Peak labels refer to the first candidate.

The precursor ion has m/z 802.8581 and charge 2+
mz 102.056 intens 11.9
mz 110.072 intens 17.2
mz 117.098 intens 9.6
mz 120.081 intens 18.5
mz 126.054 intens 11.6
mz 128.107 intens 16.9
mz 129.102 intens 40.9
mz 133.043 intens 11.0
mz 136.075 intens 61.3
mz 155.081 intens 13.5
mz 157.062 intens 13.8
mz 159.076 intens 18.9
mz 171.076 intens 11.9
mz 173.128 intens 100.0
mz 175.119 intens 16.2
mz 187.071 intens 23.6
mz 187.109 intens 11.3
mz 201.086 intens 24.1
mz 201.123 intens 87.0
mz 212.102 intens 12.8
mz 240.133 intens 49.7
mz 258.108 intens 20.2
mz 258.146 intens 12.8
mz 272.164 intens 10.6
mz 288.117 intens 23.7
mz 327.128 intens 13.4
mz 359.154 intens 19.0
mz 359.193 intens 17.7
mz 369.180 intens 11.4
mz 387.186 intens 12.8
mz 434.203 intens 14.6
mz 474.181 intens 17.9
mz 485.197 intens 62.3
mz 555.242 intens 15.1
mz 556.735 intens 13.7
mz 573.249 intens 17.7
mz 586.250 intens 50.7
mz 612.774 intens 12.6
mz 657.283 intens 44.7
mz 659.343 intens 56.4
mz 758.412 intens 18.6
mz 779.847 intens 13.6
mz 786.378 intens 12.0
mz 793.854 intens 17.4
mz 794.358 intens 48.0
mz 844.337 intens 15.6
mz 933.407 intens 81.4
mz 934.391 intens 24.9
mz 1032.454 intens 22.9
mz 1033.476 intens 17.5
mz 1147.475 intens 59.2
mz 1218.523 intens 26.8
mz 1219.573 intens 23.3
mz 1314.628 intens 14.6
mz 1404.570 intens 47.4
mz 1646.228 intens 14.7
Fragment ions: imm(E) (102.056), imm(H) (110.072), imm(F) (120.081), internal TG (159.076), a2 (173.128), internal GE (187.071), y2-H2O (201.086), b2 (201.123), b3-H2O (240.133), internal GEA (258.108), b3 (258.146), internal TGE (288.117), internal TGEA (359.154), a4 (359.193), b4-H2O (369.180), b4 (387.186), y4 (485.197), b6-H2O (555.242), b6 (573.249), y5 (586.250), y6 (657.283), p-H2O 2+ (793.854), p-NH3 2+ (794.358), y8 (933.407), y9 (1032.454), y10 (1147.475), y11 (1218.523), y13 (1404.570)
Candidates, best first:
1. VTGEADVEFATHEEA	confident, 99%
Formula: C68H101N17O28
Calculated mass: 1603.7002 Da
Precursor mass error: +0.9 ppm
Share of listed intensity explained: 65%
Bonds covered: 9 of 14
Order not fixed by the main ion series: V1-T2, E8-F9, H12-A15

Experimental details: In terms of species, the sample is from Homo sapiens. Fragment ions were generated by HCD.